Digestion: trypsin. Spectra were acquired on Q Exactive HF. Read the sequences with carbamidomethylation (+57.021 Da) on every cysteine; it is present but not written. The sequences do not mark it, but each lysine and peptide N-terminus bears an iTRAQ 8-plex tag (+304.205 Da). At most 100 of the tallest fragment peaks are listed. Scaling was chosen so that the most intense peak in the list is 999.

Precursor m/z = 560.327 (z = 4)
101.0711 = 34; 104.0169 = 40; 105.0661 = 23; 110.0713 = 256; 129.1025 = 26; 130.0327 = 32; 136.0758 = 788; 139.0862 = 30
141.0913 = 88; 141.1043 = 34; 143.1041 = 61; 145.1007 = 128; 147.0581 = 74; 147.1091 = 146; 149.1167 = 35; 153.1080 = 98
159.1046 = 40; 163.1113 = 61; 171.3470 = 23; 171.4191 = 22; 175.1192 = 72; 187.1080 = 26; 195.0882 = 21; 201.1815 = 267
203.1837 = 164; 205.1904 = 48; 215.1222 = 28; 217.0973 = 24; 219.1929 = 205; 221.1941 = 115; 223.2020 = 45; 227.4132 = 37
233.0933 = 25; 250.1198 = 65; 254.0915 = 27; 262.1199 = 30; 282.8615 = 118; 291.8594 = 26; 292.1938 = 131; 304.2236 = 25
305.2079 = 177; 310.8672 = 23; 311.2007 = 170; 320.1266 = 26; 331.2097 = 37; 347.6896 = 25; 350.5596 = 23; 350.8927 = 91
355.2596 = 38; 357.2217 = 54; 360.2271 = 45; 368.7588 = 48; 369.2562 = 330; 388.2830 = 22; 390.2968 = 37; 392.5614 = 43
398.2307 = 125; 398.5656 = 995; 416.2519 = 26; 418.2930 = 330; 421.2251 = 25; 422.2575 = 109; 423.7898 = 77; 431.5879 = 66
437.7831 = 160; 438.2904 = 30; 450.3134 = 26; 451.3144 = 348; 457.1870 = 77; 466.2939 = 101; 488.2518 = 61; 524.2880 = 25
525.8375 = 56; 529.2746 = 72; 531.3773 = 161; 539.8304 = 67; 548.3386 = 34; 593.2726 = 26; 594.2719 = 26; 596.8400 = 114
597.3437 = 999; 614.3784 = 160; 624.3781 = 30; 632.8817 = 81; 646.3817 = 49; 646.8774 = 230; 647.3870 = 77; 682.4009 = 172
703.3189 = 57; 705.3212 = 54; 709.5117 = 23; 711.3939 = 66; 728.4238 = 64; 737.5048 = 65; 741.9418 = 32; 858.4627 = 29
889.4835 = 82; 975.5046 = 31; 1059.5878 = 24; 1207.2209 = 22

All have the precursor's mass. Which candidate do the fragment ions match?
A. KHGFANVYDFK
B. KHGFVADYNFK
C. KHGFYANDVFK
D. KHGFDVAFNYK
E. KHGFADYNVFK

D - KHGFDVAFNYK.

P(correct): 99%
Fragment matches:
m/z 451.3144: y1+
m/z 614.3784: y2+
m/z 728.4238: y3+
m/z 737.5048: b1+
m/z 369.2562: b1++
m/z 437.7831: b2++
m/z 292.1938: b2+++
m/z 466.2939: b3++
m/z 311.2007: b3+++
m/z 539.8304: b4++
m/z 360.2271: b4+++
m/z 597.3437: b5++
m/z 398.5656: b5+++
m/z 646.8774: b6++
m/z 431.5879: b6+++
m/z 682.4009: b7++
m/z 711.3939: y3-NH3+
m/z 858.4627: y4-NH3+
m/z 709.5117: a1+
m/z 195.0882: int HG
m/z 110.0713: H immonium
m/z 136.0758: Y immonium
m/z 305.2079: intact tag